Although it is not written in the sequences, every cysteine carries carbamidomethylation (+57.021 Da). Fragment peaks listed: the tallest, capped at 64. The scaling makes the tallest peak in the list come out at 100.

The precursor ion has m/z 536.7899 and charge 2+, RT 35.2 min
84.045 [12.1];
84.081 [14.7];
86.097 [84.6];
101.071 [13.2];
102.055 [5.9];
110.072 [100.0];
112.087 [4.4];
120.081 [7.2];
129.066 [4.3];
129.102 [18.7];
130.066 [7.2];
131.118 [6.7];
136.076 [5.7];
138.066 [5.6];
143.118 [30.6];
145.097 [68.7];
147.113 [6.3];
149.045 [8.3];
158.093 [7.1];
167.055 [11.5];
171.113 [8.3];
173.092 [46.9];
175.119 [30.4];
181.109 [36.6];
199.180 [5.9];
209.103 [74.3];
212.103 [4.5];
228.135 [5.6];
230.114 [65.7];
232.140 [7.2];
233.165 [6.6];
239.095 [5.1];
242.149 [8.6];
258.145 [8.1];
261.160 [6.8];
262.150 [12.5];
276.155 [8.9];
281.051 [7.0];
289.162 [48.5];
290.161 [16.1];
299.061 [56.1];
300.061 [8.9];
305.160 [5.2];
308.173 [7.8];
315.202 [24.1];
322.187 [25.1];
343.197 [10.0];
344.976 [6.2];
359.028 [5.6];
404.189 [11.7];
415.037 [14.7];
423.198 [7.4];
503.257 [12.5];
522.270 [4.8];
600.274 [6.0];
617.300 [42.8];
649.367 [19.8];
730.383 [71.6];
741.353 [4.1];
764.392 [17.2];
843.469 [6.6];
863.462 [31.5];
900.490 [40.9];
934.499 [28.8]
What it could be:
1. TAGILNVDNR (confidence 99%)
Modifications: none; Theoretical neutral mass: 1071.5673 Da; Error: -1.9 ppm; Intensity explained: 50%; Order not shown by the fragments: T1-A2
Fragment assignments:
mz,ion
86.097,imm(L/I)
101.071,internal AG-CO
112.087,imm(R-NH3)
129.066,internal AG
143.118,internal GI-CO
145.097,a2
158.093,y1-NH3
171.113,internal GI
173.092,b2
175.119,y1
212.103,b3-H2O
228.135,internal LN
230.114,b3
242.149,internal AGI
289.162,y2
315.202,a4
343.197,b4
404.189,y3
503.257,y4
600.274,y5-NH3
617.300,y5
730.383,y6
843.469,y7
900.490,y8

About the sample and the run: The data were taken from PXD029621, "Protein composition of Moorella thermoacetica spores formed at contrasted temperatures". Material from Moorella thermoacetica ATCC 39073 was analysed. Spores lysed by bead beating, proteins given a short SDS-PAGE migration and in-gel trypsin digestion; nanoLC C18 75-min gradient on a Q Exactive Plus, data-dependent HCD, label-free spectral counting. Recorded for this sample: strain: ATCC 39073; material: spores; treatment: sporulation at 55 °C; medium: meat liver agar; extract: total spore protein extract. Enzyme used for proteolysis: trypsin. Setup: Exactive Plus, HCD.